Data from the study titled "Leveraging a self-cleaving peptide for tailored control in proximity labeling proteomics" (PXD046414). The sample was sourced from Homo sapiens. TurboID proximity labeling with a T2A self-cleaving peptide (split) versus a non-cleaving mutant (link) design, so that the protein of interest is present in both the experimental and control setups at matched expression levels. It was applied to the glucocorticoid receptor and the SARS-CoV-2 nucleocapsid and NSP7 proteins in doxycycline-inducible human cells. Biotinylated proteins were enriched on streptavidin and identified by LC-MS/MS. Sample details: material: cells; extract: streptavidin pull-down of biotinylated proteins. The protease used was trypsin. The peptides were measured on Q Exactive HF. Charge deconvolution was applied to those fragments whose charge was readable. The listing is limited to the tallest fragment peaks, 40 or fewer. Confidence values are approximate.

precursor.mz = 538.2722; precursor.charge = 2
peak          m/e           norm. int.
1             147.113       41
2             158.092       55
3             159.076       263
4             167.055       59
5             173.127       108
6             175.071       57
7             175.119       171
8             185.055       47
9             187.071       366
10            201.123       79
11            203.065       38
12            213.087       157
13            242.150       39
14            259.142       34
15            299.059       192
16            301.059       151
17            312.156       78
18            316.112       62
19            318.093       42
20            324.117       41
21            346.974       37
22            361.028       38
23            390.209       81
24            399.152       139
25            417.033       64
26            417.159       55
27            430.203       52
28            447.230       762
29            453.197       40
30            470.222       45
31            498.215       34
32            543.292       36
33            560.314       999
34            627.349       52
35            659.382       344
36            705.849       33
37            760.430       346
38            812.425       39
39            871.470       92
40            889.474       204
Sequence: GEETVLGGGTR
Estimated probability: 99%
Mods: none
Intensity explained: 77%
Protein match: G patch domain-containing protein 4 (GPATCH4, Q5T3I0)
Position in protein: 353-363
Fragment ions: 560.314 [y6+]; 447.230 [y5+]; 187.071 [b2+]; 760.430 [y8+]; 659.382 [y7+]; 159.076 [a2+]; 889.474 [y9+]; 175.119 [y1+]; 399.152 [b4-H2O+]; 173.127 [int. TV-CO]; 871.470 [y9-H2O+]; 390.209 [y4+]; 201.123 [int. TV]; 316.112 [b3+]; 158.092 [y1-NH3+]; 417.159 [b4+]; 430.203 [y5-NH3+]; 543.292 [y6-NH3+]; 498.215 [b5-H2O+]; 259.142 [y2-NH3+]